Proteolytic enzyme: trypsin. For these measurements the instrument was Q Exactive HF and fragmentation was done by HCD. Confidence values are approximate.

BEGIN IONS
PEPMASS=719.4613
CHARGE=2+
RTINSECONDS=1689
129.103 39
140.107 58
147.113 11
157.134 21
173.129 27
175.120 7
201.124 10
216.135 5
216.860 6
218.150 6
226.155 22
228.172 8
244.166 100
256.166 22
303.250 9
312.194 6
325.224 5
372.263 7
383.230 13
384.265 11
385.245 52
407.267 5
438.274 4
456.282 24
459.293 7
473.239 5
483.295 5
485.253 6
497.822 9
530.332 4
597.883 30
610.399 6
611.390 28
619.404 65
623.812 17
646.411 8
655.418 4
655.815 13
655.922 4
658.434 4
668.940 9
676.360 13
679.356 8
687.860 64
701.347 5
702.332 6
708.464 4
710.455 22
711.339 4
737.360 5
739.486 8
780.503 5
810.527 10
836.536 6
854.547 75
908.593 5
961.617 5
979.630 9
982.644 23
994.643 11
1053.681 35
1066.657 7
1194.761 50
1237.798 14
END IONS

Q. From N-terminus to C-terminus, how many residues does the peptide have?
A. Residues: 13.

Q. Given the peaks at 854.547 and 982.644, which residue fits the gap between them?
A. Peak-to-peak difference 128.097; matches lysine (K), residue mass 128.095.

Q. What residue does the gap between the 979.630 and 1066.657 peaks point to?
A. Spacing 87.027 -> serine (S), residue mass 87.032.

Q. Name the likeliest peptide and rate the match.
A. TVK[Propionyl]AKPVKASKPK 90%

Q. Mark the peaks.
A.
147.113: y1
244.166: y2
372.263: y3
459.293: y4
530.332: y5
854.547: y8
982.644: y9
1053.681: y10
1237.798: y11
619.404: y11^2+
668.940: y12^2+
201.124: b2
385.245: b3
456.282: b4
780.503: b7
908.593: b8
979.630: b9
1066.657: b10
1194.761: b11
597.883: b11^2+
646.411: b12^2+
129.103: y1-H2O
226.155: y2-H2O
739.486: y7-H2O
836.536: y8-H2O
610.399: y11-H2O^2+
438.274: b4-H2O
961.617: b9-H2O
173.129: a2
710.455: p-H2O^2+
216.135: internal SK
228.172: internal VK
256.166: internal K[Propionyl]A
325.224: internal KPV
483.295: internal PVKAS
611.390: internal PVKASK

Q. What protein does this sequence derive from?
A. Histone H1.0 (H1-0, P07305), residues 162 to 174.

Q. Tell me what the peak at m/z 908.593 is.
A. Ion b8 is the peak at m/z 908.593: the first 8 residues (TVKAKPVK), charge 1+.

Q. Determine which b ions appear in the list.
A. b2, b3, b4, b7, b8, b9, b10, b11 and b12.

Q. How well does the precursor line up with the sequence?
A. The computed m/z is 719.4612; the error is therefore +0.1 ppm.